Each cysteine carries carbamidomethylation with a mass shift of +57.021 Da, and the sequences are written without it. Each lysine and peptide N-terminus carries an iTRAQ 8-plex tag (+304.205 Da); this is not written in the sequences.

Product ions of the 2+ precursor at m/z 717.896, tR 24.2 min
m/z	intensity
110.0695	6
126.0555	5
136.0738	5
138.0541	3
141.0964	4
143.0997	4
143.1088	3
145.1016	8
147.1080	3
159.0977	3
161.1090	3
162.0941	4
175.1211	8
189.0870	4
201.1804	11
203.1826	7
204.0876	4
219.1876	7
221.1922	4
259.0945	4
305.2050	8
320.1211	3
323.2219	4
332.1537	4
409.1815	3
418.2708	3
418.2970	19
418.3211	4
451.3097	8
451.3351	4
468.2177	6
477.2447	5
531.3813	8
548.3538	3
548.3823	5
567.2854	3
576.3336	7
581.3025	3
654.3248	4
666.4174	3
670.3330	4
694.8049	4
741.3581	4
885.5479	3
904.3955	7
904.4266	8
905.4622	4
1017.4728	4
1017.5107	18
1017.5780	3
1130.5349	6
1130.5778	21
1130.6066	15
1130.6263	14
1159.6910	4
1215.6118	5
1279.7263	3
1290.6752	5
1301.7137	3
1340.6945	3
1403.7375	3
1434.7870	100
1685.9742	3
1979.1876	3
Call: LIYSSAFSSR
Conf.: 99%
PTMs: only the fixed ones | Molecular formula: C58[13C]7H103N16[15N]O19 | Monoisotopic mass: 1433.7821 Da | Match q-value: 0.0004 | Measured neutral mass: 1433.777 Da | Residues the ladder does not order: A6-S9
Fragment ions:
175.1211 → y1
567.2854 → y5
654.3248 → y6
741.3581 → y7
904.4266 → y8
1017.5107 → y9
418.2970 → b1
531.3813 → b2
332.1537 → y3-17
136.0738 → Y immonium

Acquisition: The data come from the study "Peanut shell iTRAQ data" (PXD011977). Sampled organism(s): Arachis hypogaea. Sample conditions: run type: fraction series; material: shell; extract: high-pH reversed-phase peptide fraction; itraq channels: mixed treatment conditions. Cleavage enzyme: trypsin. Tandem mass spectra were obtained on TripleTOF 5600.